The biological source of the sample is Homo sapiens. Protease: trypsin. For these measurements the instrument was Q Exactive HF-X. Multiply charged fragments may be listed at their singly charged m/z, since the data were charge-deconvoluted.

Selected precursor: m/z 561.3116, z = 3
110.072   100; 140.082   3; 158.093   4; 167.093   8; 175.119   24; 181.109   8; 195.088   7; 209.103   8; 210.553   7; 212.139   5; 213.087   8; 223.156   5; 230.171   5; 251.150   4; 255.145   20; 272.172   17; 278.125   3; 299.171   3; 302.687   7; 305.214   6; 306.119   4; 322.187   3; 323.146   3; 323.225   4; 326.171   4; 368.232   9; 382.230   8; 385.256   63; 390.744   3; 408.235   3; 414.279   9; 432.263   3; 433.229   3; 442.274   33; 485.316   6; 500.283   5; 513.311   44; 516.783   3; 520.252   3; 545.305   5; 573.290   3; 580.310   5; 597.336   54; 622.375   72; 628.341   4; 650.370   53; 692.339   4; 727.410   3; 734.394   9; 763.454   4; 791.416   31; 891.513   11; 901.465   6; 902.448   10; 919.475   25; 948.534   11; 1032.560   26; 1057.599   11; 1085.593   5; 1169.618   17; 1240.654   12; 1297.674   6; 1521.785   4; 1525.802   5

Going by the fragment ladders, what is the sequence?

At charge 3+, a precursor m/z of 561.3116 gives a neutral mass of 1680.913 Da.

y ladder from the C-terminus, baseline water + proton = 19.018:
y1 175.119: +156.101 = R
y2 272.172: +97.053 = P
y3 385.256: +113.084 = L/I
y4 500.283: +115.027 = D
y5 597.336: +97.053 = P
y6 734.394: +137.058 = H
y7 791.416: +57.022 = G
y8 919.475: +128.059 = Q
y9 1032.560: +113.085 = L/I
y10 1169.618: +137.058 = H
y11 1240.654: +71.036 = A
From the final y ion to the whole peptide (MH+): 441.27 = H with the terminal +304.21

Take a proton (1.007) as the start and read the b series from the N-terminus:
b1 442.274: +441.267 = H with the terminal +304.21
b2 513.311: +71.037 = A
b3 650.370: +137.059 = H
b4 763.454: +113.084 = L/I
b5 891.513: +128.059 = Q
b6 948.534: +57.021 = G
b7 1085.593: +137.059 = H
b9 1297.674: +212.081 = tentatively D + P, order unknown
The whole peptide (MH+ - H2O) lies 366.24 above the last b ion, matching an unread stretch

Result: [TMTpro]-HAHLQGHPDLPR, 1680.913 Da (calculated). Telling L from I takes more than these masses.

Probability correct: 99%
Fragment ions: 110.072 [immonium H]; 622.375 [a3]; 385.256 [y3]; 597.336 [y5]; 650.370 [b3]; 513.311 [b2]; 442.274 [b1]; 791.416 [y7]; 1032.560 [y9]; 919.475 [y8]; 175.119 [y1]; 255.145 [y2-NH3]; 1169.618 [y10]; 272.172 [y2]; 1240.654 [y11]; 891.513 [b5]; 948.534 [b6]; 1057.599 [a7]; 902.448 [y8-NH3]; 734.394 [y6]; 368.232 [y3-NH3]; 414.279 [a1]; 181.109 [int AH-CO]; 382.230 [b4 2+]; 209.103 [int AH]; 167.093 [int GH-CO]; 213.087 [int PD]; 195.088 [int GH]; 485.316 [a2]; 1297.674 [b9]; 305.214 [tag ion]; 901.465 [y8-H2O]; 580.310 [y5-NH3]; 1085.593 [b7]; 500.283 [y4]; 223.156 [int HL-CO]; 326.171 [int PDL]; 158.093 [y1-NH3]; 763.454 [b4]; 251.150 [int HL]; 322.187 [int AHL]; 516.783 [y9 2+]; 323.146 [int QGH]; 299.171 [y5 2+]